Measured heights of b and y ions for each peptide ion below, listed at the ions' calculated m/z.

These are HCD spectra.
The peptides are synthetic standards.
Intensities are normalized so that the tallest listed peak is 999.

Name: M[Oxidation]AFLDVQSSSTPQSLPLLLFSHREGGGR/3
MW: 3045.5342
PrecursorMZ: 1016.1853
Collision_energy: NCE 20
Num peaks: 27
175.119 67 y1
219.080 200 b2
366.148 446 b3
479.232 190 b4
501.747 118 y9 2+
558.289 119 y10 2+
594.259 341 b5
693.328 441 b6
719.899 285 y13 2+
776.441 79 y14 2+
819.957 61 y15 2+
821.386 216 b7
908.418 137 b8
932.513 601 y17 2+
983.037 168 y18 2+
1002.486 145 y9
1026.553 411 y19 2+
1070.069 442 y20 2+
1082.482 76 b10
1113.585 999 y21 2+
1177.614 981 y22 2+
1183.530 121 b11
1227.148 471 y23 2+
1228.655 138 y11
1284.662 617 y24 2+
1341.204 344 y25 2+
1414.738 81 y26 2+

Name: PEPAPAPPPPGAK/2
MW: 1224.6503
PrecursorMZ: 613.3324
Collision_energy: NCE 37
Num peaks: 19
147.113 34 y1
218.150 18 y2
227.103 345 b2
275.171 11 y3
283.668 12 y6 2+
324.155 67 b3
332.195 690 y7 2+
372.224 75 y4
395.193 66 b4
416.240 87 y9 2+
451.758 17 y10 2+
469.277 333 y5
563.282 15 b6
566.330 321 y6
663.382 999 y7
734.420 80 y8
831.472 216 y9
902.509 53 y10
999.562 131 y11

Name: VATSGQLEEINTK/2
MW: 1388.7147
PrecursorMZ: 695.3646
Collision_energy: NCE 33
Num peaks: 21
147.113 280 y1
171.113 999 b2
248.160 248 y2
272.160 250 b3
359.193 32 b4
362.203 645 y3
416.214 37 b5
475.287 440 y4
516.272 30 y9 2+
544.273 86 b6
604.330 532 y5
610.312 87 y11 2+
657.357 59 b7
733.373 797 y6
786.399 31 b8
846.457 786 y7
974.515 171 y8
1031.537 696 y9
1118.569 534 y10
1219.616 427 y11
1290.654 102 y12

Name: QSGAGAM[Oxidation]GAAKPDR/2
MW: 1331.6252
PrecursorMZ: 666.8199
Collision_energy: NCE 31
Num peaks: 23
175.119 508 y1
216.098 218 b2
273.119 91 b3
290.146 60 y2
344.156 135 b4
387.199 999 y3
431.216 74 y8 2+
495.245 102 y10 2+
515.294 262 y4
530.764 71 y11 2+
559.275 348 y12 2+
586.331 267 y5
602.791 305 y13 2+
619.250 63 b7
657.368 165 y6
714.389 581 y7
861.425 274 y8
932.462 110 y9
989.483 293 y10
1060.520 122 y11
1117.542 218 y12
1158.521 130 b13
1204.574 72 y13

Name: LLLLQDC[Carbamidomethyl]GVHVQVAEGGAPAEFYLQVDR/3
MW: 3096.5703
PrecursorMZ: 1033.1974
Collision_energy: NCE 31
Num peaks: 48
175.119 158 y1
227.175 999 b2
290.146 63 y2
340.259 555 b3
389.214 82 y3
453.344 68 b4
517.273 133 y4
575.308 15 b10 2+
581.402 26 b5
619.314 323 y10 2+
624.842 13 b11 2+
630.357 134 y5
654.833 24 y11 2+
688.871 48 b12 2+
696.429 16 b6
738.406 42 b13 2+
793.420 177 y6
838.445 13 b15 2+
940.489 206 y7
1012.550 15 b9
1043.521 56 y19 2+
1069.531 136 y8
1121.566 12 y21 2+
1140.568 102 y9
1149.609 38 b10
1201.582 53 y22 2+
1234.618 11 b23 2+
1237.621 803 y10
1248.677 44 b11
1259.095 73 y23 2+
1308.658 61 y11
1323.124 71 y24 2+
1365.680 82 y12
1376.735 43 b12
1379.666 120 y25 2+
1422.701 196 y13
1436.208 58 y26 2+
1475.804 38 b13
1492.750 12 y27 2+
1546.841 21 b14
1551.744 93 y14
1622.781 110 y15
1675.884 14 b15
1721.849 39 y16
1789.927 15 b17
1849.908 32 y17
1860.964 39 b18
1948.976 16 y18

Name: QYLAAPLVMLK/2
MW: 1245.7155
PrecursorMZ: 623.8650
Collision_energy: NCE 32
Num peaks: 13
147.113 559 y1
260.197 372 y2
292.129 318 b2
350.725 109 y6 2+
391.237 397 y3
405.213 159 b3
490.306 142 y4
700.443 999 y6
771.480 563 y7
842.517 836 y8
955.601 635 y9
987.533 276 b9
1118.664 110 y10